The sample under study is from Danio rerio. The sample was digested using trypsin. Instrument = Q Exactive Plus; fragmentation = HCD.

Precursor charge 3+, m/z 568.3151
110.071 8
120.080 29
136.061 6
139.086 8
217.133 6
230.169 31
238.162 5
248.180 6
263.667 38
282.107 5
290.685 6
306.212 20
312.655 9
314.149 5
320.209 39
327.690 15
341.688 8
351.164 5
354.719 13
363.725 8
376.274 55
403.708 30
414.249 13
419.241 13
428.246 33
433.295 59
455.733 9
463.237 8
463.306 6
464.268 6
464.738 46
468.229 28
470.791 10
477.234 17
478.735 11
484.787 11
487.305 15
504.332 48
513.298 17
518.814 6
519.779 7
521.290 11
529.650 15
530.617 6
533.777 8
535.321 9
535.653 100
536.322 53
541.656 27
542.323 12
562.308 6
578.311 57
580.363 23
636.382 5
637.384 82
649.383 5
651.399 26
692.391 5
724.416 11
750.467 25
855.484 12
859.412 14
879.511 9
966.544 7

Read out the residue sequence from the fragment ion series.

The precursor sits at m/z 568.3151 with charge 3+, so the neutral mass is 1701.923 Da.

Here is the y series, read from the C-terminus and starting from water plus a proton (19.018):
y1 376.274: +357.256 = K(+229.16)
y2 433.295: +57.021 = G
y3 580.363: +147.068 = F
y4 637.384: +57.021 = G
y5 750.467: +113.083 = L/I
y6 879.511: +129.044 = E
y7 966.544: +87.033 = S
From the last y ion to the intact peptide (MH+): 736.39 = a gap, left open

Together the steps give [736.39 Da]SELGFGK[TMT6plex], with each open stretch written as its mass. L = Leu or Ile.

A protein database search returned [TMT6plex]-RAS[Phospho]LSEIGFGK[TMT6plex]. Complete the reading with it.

- [TMT6plex]-RAS[Phospho]L: calculated 736.384, observed 736.39
Total: 1701.922 Da calculated, 1701.923 Da from the precursor.

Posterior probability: 99%
Annotation: 120.080 = immonium F, 230.169 = tag ion, 263.667 = b3-H3PO4²⁺, 290.685 = y3²⁺, 312.655 = b3²⁺, 320.209 = b4-H3PO4²⁺, 363.725 = b5-H3PO4²⁺, 376.274 = y1, 403.708 = b5-H2O²⁺, 428.246 = b6-H3PO4²⁺, 433.295 = y2, 468.229 = b6-H2O²⁺, 477.234 = b6²⁺, 484.787 = b7-H3PO4²⁺, 513.298 = b8-H3PO4²⁺, 533.777 = b7²⁺, 535.653 = precursor-H3PO4³⁺, 562.308 = precursor-H2O³⁺, 580.363 = y3, 637.384 = y4, 750.467 = y5, 855.484 = b6-H3PO4, 879.511 = y6, 966.544 = y7